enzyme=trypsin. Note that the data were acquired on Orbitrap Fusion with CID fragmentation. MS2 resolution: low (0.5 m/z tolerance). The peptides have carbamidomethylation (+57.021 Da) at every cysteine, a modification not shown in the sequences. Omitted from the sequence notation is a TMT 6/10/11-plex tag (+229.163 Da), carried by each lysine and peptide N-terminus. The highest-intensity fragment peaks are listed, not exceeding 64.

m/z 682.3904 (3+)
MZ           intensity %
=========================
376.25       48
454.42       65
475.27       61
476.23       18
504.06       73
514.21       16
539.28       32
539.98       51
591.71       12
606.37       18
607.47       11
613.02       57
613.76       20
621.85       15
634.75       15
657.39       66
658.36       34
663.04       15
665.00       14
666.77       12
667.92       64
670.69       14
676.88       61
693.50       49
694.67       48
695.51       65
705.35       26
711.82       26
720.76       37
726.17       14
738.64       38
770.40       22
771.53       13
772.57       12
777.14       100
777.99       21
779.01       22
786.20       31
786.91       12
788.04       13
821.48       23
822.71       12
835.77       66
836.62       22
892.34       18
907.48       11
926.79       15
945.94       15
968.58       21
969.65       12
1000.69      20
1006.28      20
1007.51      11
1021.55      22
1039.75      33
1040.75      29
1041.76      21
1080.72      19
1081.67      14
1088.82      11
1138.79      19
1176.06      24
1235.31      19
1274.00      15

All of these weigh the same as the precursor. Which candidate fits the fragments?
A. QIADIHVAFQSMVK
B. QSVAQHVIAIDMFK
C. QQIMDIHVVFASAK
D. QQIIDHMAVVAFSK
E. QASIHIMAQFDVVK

The answer is A, QIADIHVAFQSMVK. Matching b and y ions: 22 for A, 2 for B, 5 for C, 4 for D and 6 for E.

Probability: 99%
Fragment ions:
ion	m/z
y(1)	376.25
y(2)	475.27
y(3)	606.37
y(4)	693.50
y(5)	821.48
y(6)	968.58
y(7)	1039.75
y(8)	1138.79
y(12)(2+)	788.04
b(4)	657.39
b(5)	770.40
b(6)	907.48
b(6)(2+)	454.42
b(7)(2+)	504.06
b(8)(2+)	539.28
b(9)(2+)	613.02
b(11)(2+)	720.76
b(12)(2+)	786.20
b(13)(2+)	835.77
b(10)-H2O(2+)	667.92
b(12)-H2O(2+)	777.14
y(2) isotope	476.23
b(4) isotope	658.36
b(5) isotope	771.53
y(6) isotope	969.65